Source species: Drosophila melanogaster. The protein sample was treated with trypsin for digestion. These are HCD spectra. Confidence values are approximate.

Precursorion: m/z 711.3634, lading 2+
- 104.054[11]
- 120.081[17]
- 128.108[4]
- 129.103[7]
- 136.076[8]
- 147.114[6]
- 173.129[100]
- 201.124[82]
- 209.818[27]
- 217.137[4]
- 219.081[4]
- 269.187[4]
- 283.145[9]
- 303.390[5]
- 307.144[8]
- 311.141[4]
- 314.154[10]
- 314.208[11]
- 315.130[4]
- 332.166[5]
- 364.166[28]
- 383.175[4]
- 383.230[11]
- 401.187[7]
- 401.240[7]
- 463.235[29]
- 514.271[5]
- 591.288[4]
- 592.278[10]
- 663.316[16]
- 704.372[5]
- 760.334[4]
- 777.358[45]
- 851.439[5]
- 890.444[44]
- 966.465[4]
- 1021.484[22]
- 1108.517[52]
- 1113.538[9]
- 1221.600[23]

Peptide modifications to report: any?
Yes, the following: carbamidomethylation on C12.

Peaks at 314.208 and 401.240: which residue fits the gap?
Delta = 87.032; match: serine (S) (residue mass 87.032).

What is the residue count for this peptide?
Its length is 13 residues.

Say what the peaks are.
147.114 -> y1 +K, 307.144 -> y2 +C[Carbamidomethyl], 364.166 -> y3 +G, 463.235 -> y4 +V, 592.278 -> y5 +E, 663.316 -> y6 +A, 777.358 -> y7 +N, 890.444 -> y8 +I, 1021.484 -> y9 +M, 1108.517 -> y10 +S, 1221.600 -> y11 +L, 201.124 -> b2 +SI, 314.208 -> b3 +L, 401.240 -> b4 +S, 129.103 -> y1-H2O, 760.334 -> y7-NH3, 383.230 -> b4-H2O, 514.271 -> b5-H2O, 173.129 -> a2, 219.081 -> internal SM, 314.154 -> internal LSM-H2O, 315.130 -> internal NAE, 332.166 -> internal LSM, 104.054 -> immonium M

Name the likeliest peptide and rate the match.
SILSMINAEVGC[Carbamidomethyl]K - 0.99
Further peaks fit a co-eluting peptide: FYFDFLNQSSR (2+), giving 311.141 -> b2, 591.288 -> y5, 704.372 -> y6, 851.439 -> y7, 966.465 -> y8, 1113.538 -> y9